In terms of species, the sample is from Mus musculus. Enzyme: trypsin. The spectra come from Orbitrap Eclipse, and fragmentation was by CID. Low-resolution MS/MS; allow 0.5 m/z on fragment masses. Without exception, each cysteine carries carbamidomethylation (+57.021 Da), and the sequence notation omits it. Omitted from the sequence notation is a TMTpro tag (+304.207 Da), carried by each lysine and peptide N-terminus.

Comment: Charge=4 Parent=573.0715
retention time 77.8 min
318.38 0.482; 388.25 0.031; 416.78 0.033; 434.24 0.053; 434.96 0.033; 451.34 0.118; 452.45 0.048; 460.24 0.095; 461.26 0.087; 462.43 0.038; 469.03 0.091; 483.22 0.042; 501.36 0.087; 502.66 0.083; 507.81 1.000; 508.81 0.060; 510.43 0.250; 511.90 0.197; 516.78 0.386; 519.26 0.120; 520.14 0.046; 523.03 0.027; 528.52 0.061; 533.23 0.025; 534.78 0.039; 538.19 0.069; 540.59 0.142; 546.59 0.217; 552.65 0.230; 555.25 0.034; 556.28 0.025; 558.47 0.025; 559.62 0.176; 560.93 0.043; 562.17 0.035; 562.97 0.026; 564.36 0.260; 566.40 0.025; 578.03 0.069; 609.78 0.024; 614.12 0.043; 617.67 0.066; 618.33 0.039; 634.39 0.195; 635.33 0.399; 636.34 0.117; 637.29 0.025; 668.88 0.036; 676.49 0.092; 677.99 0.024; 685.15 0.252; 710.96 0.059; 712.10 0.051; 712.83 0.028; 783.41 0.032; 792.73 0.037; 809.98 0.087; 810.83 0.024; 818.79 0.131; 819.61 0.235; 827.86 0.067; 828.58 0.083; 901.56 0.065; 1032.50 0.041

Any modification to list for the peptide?
The answer is no.

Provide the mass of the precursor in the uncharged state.
Evaluating 4 × (m/z − 1.00728) gives 2288.257 Da.

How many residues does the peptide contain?
Number of residues: 17.

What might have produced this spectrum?
STAAMTSTVLTNTAPSK (99%)

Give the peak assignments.
451.34 is y1+ | 511.90 is y7++ | 564.36 is b3+ | 634.39 is b10++ | 685.15 is b11++ | 519.26 is b8-H2O++ | 318.38 is y3++ or b4++ | 635.33 is y3+ or b4+ | 452.45 is y1+ 13C

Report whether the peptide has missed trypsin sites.
No, none.

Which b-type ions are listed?
b3, b10 and b11.

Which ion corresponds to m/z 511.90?
The peak at m/z 511.90 belongs to y7++, i.e. the last 7 residues (TNTAPSK), charge 2+.